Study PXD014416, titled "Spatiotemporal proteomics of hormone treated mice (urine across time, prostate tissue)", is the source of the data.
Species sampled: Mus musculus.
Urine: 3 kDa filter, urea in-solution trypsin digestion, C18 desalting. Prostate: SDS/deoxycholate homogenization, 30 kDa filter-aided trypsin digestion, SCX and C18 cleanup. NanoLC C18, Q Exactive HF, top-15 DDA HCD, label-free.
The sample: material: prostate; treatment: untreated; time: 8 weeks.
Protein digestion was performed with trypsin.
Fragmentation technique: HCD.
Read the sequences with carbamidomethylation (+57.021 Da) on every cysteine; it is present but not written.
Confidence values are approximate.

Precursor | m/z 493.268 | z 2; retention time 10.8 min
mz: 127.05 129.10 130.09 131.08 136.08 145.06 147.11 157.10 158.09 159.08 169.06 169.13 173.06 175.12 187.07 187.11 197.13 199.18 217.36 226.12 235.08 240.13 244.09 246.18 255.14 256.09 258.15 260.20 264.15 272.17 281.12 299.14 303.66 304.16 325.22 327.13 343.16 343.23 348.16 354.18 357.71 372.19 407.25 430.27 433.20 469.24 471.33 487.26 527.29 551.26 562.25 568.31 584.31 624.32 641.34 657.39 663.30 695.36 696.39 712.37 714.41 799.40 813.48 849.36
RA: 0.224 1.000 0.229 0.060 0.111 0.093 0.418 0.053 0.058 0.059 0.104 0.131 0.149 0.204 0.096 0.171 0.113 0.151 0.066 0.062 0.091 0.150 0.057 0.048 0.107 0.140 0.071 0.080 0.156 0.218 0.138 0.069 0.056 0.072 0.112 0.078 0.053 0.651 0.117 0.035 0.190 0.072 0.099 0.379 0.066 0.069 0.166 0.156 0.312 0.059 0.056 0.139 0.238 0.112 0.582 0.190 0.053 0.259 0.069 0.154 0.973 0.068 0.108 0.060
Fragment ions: y1 +K at 147.11; y2 +V at 246.18; y3 +P at 343.23; y4 +K at 471.33; y6 +GE at 657.39; y7 +G at 714.41; y7^2+ at 357.71; y8 +V at 813.48; y8^2+ at 407.25; b2 +GD at 173.06; y1-H2O at 129.10; y1-NH3 at 130.09; y3-H2O at 325.22; a2 at 145.06; internal-GGE at 244.09; internal-VGGE at 343.16; internal-GGEK at 372.19
Best candidate: GDVGGEKPVK
Confidence in the match: firm
Mods: none
Formula: C42H72N12O15
Calculated mass: 984.5240 Da
Matched intensity: 43%
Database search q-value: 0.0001
Residues the ladder does not order: G1-D2, G5-E6
Probable second peptide in the scan: EGSAGGPGTPR (2+), giving y1 at 175.12; b2 at 187.07; y2 at 272.17; y5 at 527.29; y6 at 584.31; y7 at 641.34; y8 at 712.37